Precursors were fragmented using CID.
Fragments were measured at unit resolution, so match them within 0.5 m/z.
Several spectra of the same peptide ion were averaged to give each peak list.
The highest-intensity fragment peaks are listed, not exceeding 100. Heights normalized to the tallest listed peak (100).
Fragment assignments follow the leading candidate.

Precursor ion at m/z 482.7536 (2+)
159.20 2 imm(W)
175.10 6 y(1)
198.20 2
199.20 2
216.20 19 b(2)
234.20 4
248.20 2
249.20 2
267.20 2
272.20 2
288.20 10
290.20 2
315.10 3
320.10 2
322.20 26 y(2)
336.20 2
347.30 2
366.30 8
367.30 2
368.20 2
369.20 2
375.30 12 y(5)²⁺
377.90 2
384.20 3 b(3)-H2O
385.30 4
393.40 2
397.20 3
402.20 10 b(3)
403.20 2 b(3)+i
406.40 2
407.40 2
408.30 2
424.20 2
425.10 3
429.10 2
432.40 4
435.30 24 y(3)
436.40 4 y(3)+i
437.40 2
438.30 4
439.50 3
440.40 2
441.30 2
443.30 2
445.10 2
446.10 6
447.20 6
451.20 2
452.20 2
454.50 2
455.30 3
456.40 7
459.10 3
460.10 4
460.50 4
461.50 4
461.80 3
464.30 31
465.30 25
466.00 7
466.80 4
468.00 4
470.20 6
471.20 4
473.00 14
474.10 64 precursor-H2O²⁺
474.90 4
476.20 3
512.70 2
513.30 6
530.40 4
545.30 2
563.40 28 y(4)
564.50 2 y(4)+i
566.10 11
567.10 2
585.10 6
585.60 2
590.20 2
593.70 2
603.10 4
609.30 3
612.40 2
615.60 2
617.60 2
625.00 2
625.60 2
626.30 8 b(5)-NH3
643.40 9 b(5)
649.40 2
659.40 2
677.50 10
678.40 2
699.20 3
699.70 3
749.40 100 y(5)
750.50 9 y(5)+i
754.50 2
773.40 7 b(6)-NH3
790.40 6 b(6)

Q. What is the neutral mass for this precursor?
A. The expression (m/z − 1.00728) × 2 evaluates to 963.493 Da.

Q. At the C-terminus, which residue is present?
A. R (arginine).

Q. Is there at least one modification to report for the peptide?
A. Modifications to report: none.

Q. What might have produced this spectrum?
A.
* TNWQIFR: 99%